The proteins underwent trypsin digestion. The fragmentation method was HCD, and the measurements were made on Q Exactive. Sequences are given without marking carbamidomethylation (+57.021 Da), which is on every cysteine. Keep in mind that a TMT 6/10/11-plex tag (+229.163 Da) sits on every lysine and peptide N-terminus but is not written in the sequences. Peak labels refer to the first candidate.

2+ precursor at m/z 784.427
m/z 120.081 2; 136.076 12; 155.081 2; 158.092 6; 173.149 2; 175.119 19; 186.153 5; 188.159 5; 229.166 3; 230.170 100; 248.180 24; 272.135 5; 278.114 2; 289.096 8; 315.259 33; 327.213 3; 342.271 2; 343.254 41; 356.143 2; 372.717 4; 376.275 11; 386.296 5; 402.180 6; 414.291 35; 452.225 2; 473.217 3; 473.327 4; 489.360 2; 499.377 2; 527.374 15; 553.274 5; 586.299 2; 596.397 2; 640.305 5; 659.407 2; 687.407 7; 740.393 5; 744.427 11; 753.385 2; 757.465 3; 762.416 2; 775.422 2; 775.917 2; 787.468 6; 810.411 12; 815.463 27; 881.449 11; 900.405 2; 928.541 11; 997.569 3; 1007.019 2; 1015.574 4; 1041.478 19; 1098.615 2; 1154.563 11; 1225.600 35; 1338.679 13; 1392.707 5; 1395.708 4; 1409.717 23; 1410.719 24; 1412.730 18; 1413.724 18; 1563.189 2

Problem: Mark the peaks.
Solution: y1 +R = 175.119, y3 +YN = 452.225, y4 +T = 553.274, y5 +S = 640.305, y6 +I = 753.385, y8 +GA = 881.449, y9 +C = 1041.478, y10 +I = 1154.563, y11 +A = 1225.600, b1 +I = 343.254, b2 +A = 414.291, b3 +I = 527.374, b4 +C = 687.407, b5 +G = 744.427, b6 +A = 815.463, b7 +I = 928.541, b8 +S = 1015.574, y1-NH3 = 158.092, y2-NH3 = 272.135, b8-H2O = 997.569, b9-H2O = 1098.615, a1 = 315.259, a2 = 386.296, a3 = 499.377, a4 = 659.407, a6 = 787.468, p-H2O 2+ = 775.422, p-NH3 2+ = 775.917, YN internal = 278.114, CGA internal = 289.096, AICG internal = 402.180, Y immonium = 136.076, cleaved tag = 230.170

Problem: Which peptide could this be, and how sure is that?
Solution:
1) IAICGAISTYNR	0.99